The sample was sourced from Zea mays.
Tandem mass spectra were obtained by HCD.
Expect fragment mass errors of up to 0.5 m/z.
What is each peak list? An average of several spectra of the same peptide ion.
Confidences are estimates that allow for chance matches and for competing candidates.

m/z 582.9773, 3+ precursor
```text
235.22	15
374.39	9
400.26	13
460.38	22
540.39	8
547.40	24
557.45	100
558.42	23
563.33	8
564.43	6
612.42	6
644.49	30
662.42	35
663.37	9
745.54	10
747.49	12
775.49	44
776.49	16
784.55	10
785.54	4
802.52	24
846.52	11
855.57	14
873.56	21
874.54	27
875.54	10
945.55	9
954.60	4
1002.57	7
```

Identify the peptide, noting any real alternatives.
VYFHDIVAGTSPTAIR, very strong

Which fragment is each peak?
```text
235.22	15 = a2
374.39	9 = unknown
400.26	13 = unknown
460.38	22 = y4
540.39	8 = y5-NH3
547.40	24 = b4
557.45	100 = y5
558.42	23 = y5 iso1
563.33	8 = unknown
564.43	6 = unknown
612.42	6 = unknown
644.49	30 = y6
662.42	35 = b5
663.37	9 = b5 iso1
745.54	10 = y7
747.49	12 = a6
775.49	44 = b6
776.49	16 = b6 iso1
784.55	10 = y8-H2O
785.54	4 = unknown
802.52	24 = y8
846.52	11 = a7
855.57	14 = y9-H2O
873.56	21 = y9
874.54	27 = b7
875.54	10 = b7 iso1
945.55	9 = b8
954.60	4 = y10-H2O
1002.57	7 = b9
```

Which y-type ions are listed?
y4, y5, y6, y7, y8 and y9.